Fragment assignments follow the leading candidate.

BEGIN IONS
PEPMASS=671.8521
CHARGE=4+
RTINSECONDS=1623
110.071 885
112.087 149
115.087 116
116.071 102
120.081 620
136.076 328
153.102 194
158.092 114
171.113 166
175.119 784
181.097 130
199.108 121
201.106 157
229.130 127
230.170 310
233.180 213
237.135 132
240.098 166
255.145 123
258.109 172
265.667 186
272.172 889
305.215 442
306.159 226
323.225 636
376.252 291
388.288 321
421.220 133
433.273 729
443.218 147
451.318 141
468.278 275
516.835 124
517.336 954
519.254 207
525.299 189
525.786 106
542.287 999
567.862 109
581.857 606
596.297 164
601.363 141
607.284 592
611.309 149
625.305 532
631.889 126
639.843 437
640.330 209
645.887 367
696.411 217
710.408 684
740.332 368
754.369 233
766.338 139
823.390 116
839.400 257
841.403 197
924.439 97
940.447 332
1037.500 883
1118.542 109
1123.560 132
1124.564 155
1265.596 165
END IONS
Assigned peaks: {"175.119": "y1", "272.172": "y2", "625.305": "y5", "740.332": "y6", "839.400": "y7", "940.447": "y8", "1037.500": "y9", "519.254": "y9++", "1265.596": "y11", "376.252": "b1", "433.273": "b2", "601.363": "b4", "517.336": "b5++", "581.857": "b6++", "645.887": "b7++", "710.408": "b8++", "158.092": "y1-NH3", "255.145": "y2-NH3", "171.113": "internal PT-CO", "181.097": "internal PT-H2O", "199.108": "internal PT", "240.098": "internal EQ-H2O", "258.109": "internal EQ", "110.071": "immonium H", "112.087": "immonium R-NH3", "305.215": "tag ion"}
Possible identities:
- (tmtpro)-AGPAK(tmtpro)EQEPMPTVDSHEPR - secure
Modifications: a TMTpro tag on the N-terminus and a TMTpro tag on K5 | Error: -3.4 ppm | Share of listed intensity explained: 54% | Bonds covered: 14 of 18 | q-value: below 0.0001 | Protein: Jupiter microtubule associated homolog 2 (JPT2, Q9H910) | Protein positions: 148-166 | Neutral mass: 2683.379 Da

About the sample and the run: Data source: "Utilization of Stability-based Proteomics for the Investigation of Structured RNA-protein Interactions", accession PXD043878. The sample comes from Homo sapiens. Recorded for this sample: strain: LNCaP; material: nuclear lysate. Digestion protease: trypsin. Acquired on Orbitrap Exploris 480 with HCD.